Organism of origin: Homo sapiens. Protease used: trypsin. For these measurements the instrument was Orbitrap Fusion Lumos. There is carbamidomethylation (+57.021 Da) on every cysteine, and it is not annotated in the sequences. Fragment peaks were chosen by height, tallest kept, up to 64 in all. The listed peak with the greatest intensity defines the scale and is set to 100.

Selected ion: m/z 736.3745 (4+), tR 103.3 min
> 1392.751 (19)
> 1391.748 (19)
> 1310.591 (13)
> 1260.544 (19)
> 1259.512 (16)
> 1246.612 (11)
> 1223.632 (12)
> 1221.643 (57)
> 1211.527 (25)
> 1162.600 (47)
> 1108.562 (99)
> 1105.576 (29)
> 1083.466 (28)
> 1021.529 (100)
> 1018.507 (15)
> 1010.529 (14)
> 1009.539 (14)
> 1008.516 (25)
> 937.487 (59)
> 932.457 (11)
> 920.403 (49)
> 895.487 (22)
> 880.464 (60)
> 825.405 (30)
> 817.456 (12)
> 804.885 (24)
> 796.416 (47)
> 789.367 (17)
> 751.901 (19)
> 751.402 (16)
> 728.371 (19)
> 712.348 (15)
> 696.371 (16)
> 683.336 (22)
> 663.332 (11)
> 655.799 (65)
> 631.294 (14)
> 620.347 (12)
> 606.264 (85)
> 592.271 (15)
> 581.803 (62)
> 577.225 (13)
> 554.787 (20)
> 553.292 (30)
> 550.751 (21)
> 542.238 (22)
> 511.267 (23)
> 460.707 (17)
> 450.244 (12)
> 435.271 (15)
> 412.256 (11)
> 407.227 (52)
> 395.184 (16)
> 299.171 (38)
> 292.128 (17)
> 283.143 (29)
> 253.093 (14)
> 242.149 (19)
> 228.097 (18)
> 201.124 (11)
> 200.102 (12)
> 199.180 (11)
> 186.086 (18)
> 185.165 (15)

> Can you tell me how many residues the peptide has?
26 amino acid residues.

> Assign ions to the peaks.
QG internal at 186.086, IS internal at 201.124, IQ internal at 242.149, b2 at 253.093, YQ internal at 292.128, IQG internal at 299.171, b7(2+) at 395.184, IQGI internal at 412.256, b8(2+) at 460.707, y9(2+) at 511.267, b9(2+) at 542.238, y10(2+) at 554.787, b10(2+) at 606.264, b5 at 631.294, b11(2+) at 655.799, y13(2+) at 696.371, b12(2+) at 712.348, y14-H2O(2+) at 751.402, y14-NH3(2+) at 751.901, b7 at 789.367, b14(2+) at 804.885, y7 at 825.405, b8 at 920.403, y9 at 1021.529, b9 at 1083.466, y10 at 1108.562, b10 at 1211.527, y11 at 1221.643, b11 at 1310.591, y13 at 1391.748, y13 M+1 at 1392.751

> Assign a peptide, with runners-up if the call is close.
DHLHQTGMYQVIQGIISPVNDTYGKK
Probability correct: 98%

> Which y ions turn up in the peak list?
y7, y9, y10, y11 and y13.